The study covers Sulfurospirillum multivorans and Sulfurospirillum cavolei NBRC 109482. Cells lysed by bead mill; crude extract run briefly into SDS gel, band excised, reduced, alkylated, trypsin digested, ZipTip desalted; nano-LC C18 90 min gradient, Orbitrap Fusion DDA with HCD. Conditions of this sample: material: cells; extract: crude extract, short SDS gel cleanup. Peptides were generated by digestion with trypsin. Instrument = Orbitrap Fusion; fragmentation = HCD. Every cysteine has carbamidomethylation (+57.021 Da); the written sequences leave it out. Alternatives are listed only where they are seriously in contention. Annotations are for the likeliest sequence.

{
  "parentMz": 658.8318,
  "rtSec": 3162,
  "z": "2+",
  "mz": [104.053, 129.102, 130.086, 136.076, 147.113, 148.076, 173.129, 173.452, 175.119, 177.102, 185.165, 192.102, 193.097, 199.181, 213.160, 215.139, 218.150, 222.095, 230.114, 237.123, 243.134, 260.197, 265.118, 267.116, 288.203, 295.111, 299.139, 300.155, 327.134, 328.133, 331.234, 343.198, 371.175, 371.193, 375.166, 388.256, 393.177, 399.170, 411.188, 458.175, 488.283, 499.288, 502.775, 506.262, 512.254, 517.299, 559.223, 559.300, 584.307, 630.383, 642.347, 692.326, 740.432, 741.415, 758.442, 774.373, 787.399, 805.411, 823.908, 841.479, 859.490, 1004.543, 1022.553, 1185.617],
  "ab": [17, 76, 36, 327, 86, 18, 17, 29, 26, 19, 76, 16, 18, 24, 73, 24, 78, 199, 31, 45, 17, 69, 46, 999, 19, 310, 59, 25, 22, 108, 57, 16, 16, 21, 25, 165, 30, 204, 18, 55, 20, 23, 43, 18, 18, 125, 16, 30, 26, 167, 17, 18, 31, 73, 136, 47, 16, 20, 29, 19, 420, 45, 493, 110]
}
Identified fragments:
| m/z | ion |
|---|---|
| 147.113 | y1 |
| 218.150 | y2 |
| 331.234 | y3 |
| 388.256 | y4 |
| 517.299 | y5 |
| 630.383 | y6 |
| 758.442 | y7 |
| 859.490 | y8 |
| 1022.553 | y9 |
| 1185.617 | y10 |
| 295.111 | b2 |
| 458.175 | b3 |
| 559.223 | b4 |
| 129.102 | y1-H2O |
| 130.086 | y1-NH3 |
| 499.288 | y5-H2O |
| 740.432 | y7-H2O |
| 741.415 | y7-NH3 |
| 841.479 | y8-H2O |
| 1004.543 | y9-H2O |
| 502.775 | y9-H2O++ |
| 584.307 | y10-H2O++ |
| 267.116 | a2 |
| 215.139 | internal LE-CO |
| 230.114 | internal TQ |
| 237.123 | internal YT-CO |
| 243.134 | internal LE |
| 265.118 | internal YT |
| 299.139 | internal YY-CO |
| 300.155 | internal LEG |
| 327.134 | internal YY |
| 343.198 | internal TQL |
| 371.193 | internal QLE |
| 375.166 | internal YTQ-H2O |
| 393.177 | internal YTQ |
| 506.262 | internal YTQL |
| 104.053 | immonium M |
| 136.076 | immonium Y |
Peptide call: MYYTQLEGLAK
Estimated confidence: 99%
Also possible: none
Error: +0.6 ppm | Explained intensity: 79% | Bonds covered: 10 of 10 | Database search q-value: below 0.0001 | From protein: Lipopolysaccharide biosynthesis protein RffA (rffA, A0AA86DYR3) | Residues: 263-273 | Species: Sulfurospirillum multivorans